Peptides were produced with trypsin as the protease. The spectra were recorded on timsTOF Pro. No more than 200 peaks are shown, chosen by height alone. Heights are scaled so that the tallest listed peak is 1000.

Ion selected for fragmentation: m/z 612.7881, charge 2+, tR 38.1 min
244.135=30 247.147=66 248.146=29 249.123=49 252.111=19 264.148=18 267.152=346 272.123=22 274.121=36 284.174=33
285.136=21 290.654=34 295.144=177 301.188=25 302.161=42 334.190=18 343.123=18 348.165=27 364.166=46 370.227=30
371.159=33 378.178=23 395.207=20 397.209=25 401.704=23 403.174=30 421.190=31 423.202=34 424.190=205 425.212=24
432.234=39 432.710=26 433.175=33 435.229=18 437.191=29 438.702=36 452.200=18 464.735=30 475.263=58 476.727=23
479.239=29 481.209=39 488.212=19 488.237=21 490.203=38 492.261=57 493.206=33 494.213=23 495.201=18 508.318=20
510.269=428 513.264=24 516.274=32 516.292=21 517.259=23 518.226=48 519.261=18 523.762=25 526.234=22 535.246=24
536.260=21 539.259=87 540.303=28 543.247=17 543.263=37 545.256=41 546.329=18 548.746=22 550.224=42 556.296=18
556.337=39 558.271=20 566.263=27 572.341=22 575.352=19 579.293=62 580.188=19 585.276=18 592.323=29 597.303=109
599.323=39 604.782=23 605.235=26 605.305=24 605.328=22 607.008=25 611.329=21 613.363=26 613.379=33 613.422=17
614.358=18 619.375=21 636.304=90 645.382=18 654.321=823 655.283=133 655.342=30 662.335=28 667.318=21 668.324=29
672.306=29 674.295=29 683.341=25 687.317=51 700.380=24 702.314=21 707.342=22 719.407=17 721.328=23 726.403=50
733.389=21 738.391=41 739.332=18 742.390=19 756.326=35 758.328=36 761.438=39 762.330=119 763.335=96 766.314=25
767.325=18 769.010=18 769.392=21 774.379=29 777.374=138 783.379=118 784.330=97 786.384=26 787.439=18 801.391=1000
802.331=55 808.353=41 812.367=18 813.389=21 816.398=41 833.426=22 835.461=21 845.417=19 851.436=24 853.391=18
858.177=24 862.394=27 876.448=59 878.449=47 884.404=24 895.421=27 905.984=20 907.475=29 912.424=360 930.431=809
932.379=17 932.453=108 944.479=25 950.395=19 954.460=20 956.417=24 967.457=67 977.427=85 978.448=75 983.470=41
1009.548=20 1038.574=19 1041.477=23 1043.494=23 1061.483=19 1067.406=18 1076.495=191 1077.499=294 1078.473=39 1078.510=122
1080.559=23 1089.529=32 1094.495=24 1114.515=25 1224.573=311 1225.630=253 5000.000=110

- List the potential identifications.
  FFEFGSPEHK
ID confidence: 99%

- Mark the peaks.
  267.152,a2
284.174,y2
295.144,b2
364.166,internal-PEH
371.159,internal-GSPE
395.207,y3-H2O
424.190,b3
481.209,internal-FEFG
492.261,y4-H2O
510.269,y4
539.259,y9^2
579.293,y5-H2O
597.303,y5
636.304,y6-H2O
654.321,y6
783.379,y7-H2O
801.391,y7
812.367,b7
912.424,y8-H2O
930.431,y8
1077.499,y9
1078.473,b9
1078.510,y9 M+1
1224.573,precursor